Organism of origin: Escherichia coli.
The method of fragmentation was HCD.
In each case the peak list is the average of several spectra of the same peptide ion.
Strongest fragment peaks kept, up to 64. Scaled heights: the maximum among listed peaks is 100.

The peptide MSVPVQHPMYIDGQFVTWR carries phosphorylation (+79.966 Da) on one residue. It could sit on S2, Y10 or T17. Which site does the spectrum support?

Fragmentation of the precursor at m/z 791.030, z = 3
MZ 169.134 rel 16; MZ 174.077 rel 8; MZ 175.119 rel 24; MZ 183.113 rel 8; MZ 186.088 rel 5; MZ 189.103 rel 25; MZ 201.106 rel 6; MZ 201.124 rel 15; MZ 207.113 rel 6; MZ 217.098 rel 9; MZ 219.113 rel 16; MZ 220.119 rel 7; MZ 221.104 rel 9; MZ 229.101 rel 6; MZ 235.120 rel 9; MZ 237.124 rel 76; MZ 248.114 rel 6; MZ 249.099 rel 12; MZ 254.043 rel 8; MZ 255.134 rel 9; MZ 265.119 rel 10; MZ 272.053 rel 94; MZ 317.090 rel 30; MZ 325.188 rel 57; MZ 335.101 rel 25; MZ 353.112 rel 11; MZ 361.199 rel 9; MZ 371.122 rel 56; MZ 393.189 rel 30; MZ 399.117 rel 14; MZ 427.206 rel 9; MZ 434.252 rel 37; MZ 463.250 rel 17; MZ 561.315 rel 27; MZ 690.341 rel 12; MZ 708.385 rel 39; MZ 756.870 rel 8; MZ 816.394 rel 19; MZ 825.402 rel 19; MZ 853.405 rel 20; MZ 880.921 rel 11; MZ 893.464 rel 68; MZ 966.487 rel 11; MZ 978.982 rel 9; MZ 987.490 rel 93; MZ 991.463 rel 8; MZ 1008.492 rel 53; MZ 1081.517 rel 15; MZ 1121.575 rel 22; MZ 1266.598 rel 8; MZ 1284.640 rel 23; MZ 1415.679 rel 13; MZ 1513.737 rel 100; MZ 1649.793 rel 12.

On the basis of y13++ at 825.402, y16++ at 987.490 and y10 at 1284.640, the site that fits is S2, not Y10. Putting the modification on S2 matches y7 at 893.464, y16++ at 987.490 and y8 at 1008.492; putting it on T17 does not. The modification sits at S2, so the peptide is MS[+79.9663]VPVQHPMYIDGQFVTWR.

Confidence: secure, 99%
Explained peaks:
m/z 175.119: y1
m/z 325.188: int. PVQ
m/z 361.199: y2
m/z 561.315: y4
m/z 690.341: int. PVQHPM
m/z 708.385: y5
m/z 756.870: y12++
m/z 816.394: y13-H2O++
m/z 825.402: y13++
m/z 880.921: y14-NH3++
m/z 893.464: y7
m/z 978.982: y16-NH3++
m/z 987.490: y16++
m/z 991.463: y8-NH3
m/z 1008.492: y8
m/z 1121.575: y9
m/z 1284.640: y10
m/z 1415.679: y11
m/z 1649.793: y13